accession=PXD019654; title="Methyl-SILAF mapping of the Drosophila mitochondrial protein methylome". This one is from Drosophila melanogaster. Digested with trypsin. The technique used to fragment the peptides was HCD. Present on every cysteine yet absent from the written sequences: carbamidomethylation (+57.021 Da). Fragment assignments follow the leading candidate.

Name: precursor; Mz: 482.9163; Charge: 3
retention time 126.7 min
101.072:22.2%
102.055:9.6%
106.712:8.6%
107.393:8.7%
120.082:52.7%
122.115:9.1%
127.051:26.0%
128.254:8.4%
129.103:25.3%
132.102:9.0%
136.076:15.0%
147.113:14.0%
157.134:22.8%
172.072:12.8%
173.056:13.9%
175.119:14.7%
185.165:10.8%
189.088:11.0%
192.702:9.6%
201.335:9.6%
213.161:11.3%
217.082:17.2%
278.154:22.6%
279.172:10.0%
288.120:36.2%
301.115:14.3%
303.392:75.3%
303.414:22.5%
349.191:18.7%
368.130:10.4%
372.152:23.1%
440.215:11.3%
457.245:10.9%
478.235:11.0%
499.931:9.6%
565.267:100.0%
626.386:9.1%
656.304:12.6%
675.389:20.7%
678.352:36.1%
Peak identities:
| m/z | ion |
|---|---|
| 147.113 | y1 |
| 278.154 | y2 |
| 349.191 | y3 |
| 478.235 | y4 |
| 565.267 | y5 |
| 678.352 | y6 |
| 173.056 | b2 |
| 301.115 | b3 |
| 372.152 | b4 |
| 656.304 | b7 |
| 129.103 | y1-H2O |
| 288.120 | internal SEA |
| 101.072 | imm. Q |
| 102.055 | imm. E |
First choice: GDQAIGNLISEAMK (prob. 0.99)
Modified residues: none
Formula: C60H103N17O22S
Calculated monoisotopic mass: 1445.7184 Da
Error: +6.0 ppm
Matched intensity: 45%
Bond coverage: 10 of 13
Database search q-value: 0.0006
Protein's organism: Drosophila melanogaster
Peptide ends: one end was not made by the enzyme
Residues the ladder does not order: G1-D2, I5-N7